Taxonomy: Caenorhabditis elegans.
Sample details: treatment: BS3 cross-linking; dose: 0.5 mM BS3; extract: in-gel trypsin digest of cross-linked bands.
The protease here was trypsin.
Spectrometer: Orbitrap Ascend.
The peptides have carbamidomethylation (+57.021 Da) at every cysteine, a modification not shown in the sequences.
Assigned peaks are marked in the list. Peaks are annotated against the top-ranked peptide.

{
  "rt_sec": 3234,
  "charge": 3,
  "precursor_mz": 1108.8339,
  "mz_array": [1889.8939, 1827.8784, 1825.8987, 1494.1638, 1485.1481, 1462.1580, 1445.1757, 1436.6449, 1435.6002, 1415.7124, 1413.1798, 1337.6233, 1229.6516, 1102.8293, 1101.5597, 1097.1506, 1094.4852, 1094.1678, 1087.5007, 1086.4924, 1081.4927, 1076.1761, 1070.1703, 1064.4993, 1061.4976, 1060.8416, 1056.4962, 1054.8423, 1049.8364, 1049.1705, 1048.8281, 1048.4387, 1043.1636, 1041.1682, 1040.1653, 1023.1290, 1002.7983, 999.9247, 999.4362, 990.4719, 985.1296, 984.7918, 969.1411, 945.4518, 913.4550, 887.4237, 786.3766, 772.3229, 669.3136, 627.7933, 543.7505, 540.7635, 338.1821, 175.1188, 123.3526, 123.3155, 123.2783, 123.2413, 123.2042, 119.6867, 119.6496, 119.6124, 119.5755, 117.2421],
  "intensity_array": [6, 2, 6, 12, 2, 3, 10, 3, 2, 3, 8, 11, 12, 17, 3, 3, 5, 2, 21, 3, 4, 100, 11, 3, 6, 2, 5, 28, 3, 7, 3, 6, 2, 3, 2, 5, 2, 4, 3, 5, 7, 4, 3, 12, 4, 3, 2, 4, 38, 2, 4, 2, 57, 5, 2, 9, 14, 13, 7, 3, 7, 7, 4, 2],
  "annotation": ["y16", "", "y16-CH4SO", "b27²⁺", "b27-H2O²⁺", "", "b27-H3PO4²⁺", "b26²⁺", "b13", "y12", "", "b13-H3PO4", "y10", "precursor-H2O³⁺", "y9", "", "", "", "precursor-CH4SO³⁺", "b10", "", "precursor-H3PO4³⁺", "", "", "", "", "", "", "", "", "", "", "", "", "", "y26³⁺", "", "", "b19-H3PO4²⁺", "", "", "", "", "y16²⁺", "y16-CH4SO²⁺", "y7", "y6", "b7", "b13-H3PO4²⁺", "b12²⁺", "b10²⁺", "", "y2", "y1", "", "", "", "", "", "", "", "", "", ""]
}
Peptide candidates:
#1 AADDRNETGRPAT[Phospho]PTM[Oxidation]EADKTLTSVFDYR, strong
Molecular formula: C135H215N40O54PS; Observed mass: 3323.480 Da